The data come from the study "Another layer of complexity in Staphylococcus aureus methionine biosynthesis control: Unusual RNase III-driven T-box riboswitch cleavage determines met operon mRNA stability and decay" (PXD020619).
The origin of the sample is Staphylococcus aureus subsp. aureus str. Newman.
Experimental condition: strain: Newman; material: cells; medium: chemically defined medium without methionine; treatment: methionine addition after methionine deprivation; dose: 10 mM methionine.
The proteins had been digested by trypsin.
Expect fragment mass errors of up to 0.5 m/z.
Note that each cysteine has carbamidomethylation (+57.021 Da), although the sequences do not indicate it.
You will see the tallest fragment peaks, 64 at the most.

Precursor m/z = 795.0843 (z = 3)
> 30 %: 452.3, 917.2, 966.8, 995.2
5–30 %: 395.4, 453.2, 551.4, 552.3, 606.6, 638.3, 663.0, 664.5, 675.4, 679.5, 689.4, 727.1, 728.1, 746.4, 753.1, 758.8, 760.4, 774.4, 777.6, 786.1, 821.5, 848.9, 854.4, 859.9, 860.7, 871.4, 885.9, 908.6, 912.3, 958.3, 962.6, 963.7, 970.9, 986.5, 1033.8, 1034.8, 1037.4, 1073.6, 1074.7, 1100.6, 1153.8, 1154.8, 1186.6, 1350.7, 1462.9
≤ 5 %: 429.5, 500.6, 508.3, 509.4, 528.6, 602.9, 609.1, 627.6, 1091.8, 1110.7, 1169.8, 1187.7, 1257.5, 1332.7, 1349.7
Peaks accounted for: {"y3 +PLR[+10.0083]": 395.4, "y4 +G": 452.3, "y5 +V": 551.4, "y6 +L": 664.5, "b8": 871.4, "b10 +SD": 1073.6, "b11 +L": 1186.6, "b12 +Y": 1349.7, "b12++": 675.4, "b15++ +LEQ": 860.7, "b16++ +L": 917.2, "b17++ +V": 966.8, "b18++ +G": 995.2, "b8-NH3": 854.4, "b18-H2O++ or b18-NH3++": 986.5, "y4 isotope": 453.2, "y5 isotope": 552.3, "b10 isotope": 1074.7, "b11 isotope": 1187.7, "b12 isotope": 1350.7}
Interpretation: SIAEENNLSDLYLEQLVGPLR[+10.0083]
Chance of being right: 99%
Also possible: none
PTMs: a heavy SILAC label on R21
Formula: C98[13C]6H169N23[15N]4O36
Calculated monoisotopic mass: 2382.2306 Da
Precursor error: +0.2 ppm
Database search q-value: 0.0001
From protein: Uncharacterized protein (NWMN_1528, A0A0H3K8V5)
Species: Staphylococcus aureus
Measured neutral mass: 2382.231 Da
Residues whose order the peaks leave open: S1-L8, S9-D10, L13-Q15, P19-R21